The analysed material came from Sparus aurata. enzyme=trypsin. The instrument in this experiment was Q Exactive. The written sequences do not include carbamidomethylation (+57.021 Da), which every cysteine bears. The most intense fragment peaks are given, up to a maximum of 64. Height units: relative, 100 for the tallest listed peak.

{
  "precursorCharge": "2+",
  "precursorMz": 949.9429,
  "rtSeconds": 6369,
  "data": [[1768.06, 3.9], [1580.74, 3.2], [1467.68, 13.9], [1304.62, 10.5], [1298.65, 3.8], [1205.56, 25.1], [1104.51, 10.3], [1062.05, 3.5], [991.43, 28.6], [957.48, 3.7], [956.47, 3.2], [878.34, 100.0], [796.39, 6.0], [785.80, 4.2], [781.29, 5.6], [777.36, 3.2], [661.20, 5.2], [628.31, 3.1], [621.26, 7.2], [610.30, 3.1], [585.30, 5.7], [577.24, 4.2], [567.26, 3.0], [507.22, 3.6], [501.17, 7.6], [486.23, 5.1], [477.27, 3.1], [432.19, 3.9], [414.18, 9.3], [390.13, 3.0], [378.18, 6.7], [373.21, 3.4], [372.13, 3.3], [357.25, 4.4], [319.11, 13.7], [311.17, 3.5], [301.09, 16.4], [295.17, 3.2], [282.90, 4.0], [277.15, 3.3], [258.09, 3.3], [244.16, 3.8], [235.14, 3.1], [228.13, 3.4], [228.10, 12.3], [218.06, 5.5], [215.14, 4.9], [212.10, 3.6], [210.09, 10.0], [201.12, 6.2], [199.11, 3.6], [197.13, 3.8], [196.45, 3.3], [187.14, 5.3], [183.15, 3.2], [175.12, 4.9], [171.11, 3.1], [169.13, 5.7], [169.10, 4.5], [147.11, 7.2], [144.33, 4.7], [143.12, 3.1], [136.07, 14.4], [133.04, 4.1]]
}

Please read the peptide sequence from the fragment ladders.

The uncharged mass of the precursor at m/z 949.9429 (2+) is 1897.871 Da.

y-ion ladder, read starting at the C-terminus, from H2O plus a proton (19.018):
y1 147.11: +128.09 = K
y3 378.18: +231.07 = possibly A + C(+57.02) (order not shown)
y4 507.22: +129.04 = E
y5 621.26: +114.04 = N
y6 781.29: +160.03 = C(+57.02)
y7 878.34: +97.05 = P
y8 991.43: +113.09 = L/I
y9 1104.51: +113.08 = L/I
y10 1205.56: +101.05 = T
y11 1304.62: +99.06 = V
y12 1467.68: +163.06 = Y
From the end of the y ladder to the whole peptide (MH+): 431.20 = a gap of unknown composition

b ladder as read from the N-terminus, with a proton (1.007) as the base:
b2 218.06: +217.05 = possibly C(+57.02) + G (order not shown)
b3 319.11: +101.05 = T
b4 432.19: +113.08 = L/I

That gives [gap 217.05]TLYVTLLPCNE[gap 231.07]K; these steps do not settle the rest. Read L as L or I.

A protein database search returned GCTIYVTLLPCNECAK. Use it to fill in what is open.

GC(+57.02) accounts for the 217.05 gap (calc. 217.052).
C(+57.02)A accounts for the 231.07 gap (calc. 231.068).
Its calculated mass is 1897.874 Da, and the precursor gives 1897.871.

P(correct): 0.99
Peaks accounted for: Imm-C(cam) at 133.04 | Imm-Y at 136.07 | y1 at 147.11 | internal-TI-CO at 187.14 | internal-TI-H2O at 197.13 | y2-NH3 at 201.12 | internal-TI at 215.14 | b2 at 218.06 | internal-PC at 258.09 | internal-IY at 277.15 | b3-H2O at 301.09 | b3 at 319.11 | internal-PCN at 372.13 | y3 at 378.18 | b4-H2O at 414.18 | b4 at 432.19 | internal-TIYV at 477.27 | internal-PCNE at 501.17 | y4 at 507.22 | b5-H2O at 577.24 | y5 at 621.26 | internal-PCNEC at 661.20 | b7-H2O at 777.36 | y6 at 781.29 | y7 at 878.34 | y8 at 991.43 | y9 at 1104.51 | y10 at 1205.56 | y11 at 1304.62 | y12 at 1467.68